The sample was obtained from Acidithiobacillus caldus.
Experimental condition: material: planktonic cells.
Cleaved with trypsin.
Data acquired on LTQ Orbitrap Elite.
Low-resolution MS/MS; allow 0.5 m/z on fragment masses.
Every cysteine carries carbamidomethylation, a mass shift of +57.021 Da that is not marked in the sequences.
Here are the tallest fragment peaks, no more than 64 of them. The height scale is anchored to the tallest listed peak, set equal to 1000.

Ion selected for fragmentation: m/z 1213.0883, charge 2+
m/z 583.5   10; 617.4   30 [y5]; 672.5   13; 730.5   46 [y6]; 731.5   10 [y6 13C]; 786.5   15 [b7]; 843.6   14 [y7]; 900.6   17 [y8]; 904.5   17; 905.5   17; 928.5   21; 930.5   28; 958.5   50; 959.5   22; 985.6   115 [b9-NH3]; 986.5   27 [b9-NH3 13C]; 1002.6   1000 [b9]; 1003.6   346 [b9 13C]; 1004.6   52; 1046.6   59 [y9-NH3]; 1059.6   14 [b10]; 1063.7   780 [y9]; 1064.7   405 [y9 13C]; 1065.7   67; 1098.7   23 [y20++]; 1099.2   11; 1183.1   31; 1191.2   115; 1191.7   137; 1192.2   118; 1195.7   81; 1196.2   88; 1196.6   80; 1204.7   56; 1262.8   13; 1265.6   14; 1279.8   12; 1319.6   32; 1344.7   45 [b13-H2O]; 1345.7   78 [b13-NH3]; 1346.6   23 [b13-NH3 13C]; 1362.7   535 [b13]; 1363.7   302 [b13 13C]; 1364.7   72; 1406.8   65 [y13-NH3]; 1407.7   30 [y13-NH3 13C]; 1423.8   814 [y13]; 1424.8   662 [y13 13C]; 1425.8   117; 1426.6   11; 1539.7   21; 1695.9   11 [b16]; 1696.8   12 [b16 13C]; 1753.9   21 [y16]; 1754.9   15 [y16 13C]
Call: TQATNRNTDGSTDYGILQINSR
Confidence in the match: high, 99%
Modified residues: none
Monoisotopic mass: 2424.1629 Da
Precursor mass error: -0.4 ppm
Cleavages seen: 10 of 21
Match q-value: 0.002
Neutral mass: 2424.162 Da
Specificity: one end was not made by the enzyme
Order taken from the database: T1-Q2, A3-R6, T8-D9, S11-D13, Q18-R22